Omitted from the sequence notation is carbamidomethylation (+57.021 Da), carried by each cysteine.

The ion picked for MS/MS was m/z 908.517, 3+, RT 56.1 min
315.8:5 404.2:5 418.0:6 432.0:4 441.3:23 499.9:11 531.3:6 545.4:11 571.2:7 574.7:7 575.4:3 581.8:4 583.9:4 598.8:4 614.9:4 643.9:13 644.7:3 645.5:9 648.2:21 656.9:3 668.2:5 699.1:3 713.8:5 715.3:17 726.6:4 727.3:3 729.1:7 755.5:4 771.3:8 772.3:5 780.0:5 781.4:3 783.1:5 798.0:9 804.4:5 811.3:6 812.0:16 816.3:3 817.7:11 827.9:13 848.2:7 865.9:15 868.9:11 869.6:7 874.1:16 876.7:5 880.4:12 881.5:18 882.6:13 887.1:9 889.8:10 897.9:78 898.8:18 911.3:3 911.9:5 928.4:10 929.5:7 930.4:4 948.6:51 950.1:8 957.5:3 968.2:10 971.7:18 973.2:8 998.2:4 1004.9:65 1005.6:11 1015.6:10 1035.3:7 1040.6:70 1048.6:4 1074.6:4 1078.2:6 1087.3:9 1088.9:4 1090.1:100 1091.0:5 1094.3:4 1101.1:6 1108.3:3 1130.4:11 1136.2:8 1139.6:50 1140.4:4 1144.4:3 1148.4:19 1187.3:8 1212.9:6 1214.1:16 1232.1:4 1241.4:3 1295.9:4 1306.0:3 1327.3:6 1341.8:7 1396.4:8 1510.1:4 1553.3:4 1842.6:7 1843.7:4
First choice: IGAGFVVALTGDILTM(+15.99)PGLPKEPAALR (confidence 99%)
Monoisotopic mass: 2722.5092 Da | Share of listed intensity explained: 49% | Backbone bonds with an ion: 12 of 26 | Source protein: Formate--tetrahydrofolate ligase (fhs, A0A2T5IKT3) | Location: 519-545 | Residues the ladder does not order: I1-F5, T15-G18, P20-R27
Peak labels: y21^2 at 1090.1, y17^2 at 897.9, y20^2 at 1040.6, y19^2 at 1004.9, y18^2 at 948.6, y22^2 at 1139.6, y8^2 at 441.3, y8 at 881.5, b8 at 715.3, y15^2 at 812.0, b18^2 at 865.9, b17-18^2 at 827.9, y8 iso1 at 882.6, b6 at 545.4, y16^2 at 869.6, y14^2 at 755.5, y13^2 at 699.1

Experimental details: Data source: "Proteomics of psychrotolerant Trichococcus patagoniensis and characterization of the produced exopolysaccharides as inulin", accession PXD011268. Derived from Trichococcus patagoniensis. Sample conditions: strain: DSM 18806T; material: cells; treatment: growth at 30 °C; extract: French press lysate, in-gel tryptic digest; fraction: gel slice b. Enzymatic digestion was performed using trypsin. Note that the data were acquired on LTQ Orbitrap with CID fragmentation. Fragment masses are of low resolution, good to about 0.5 m/z.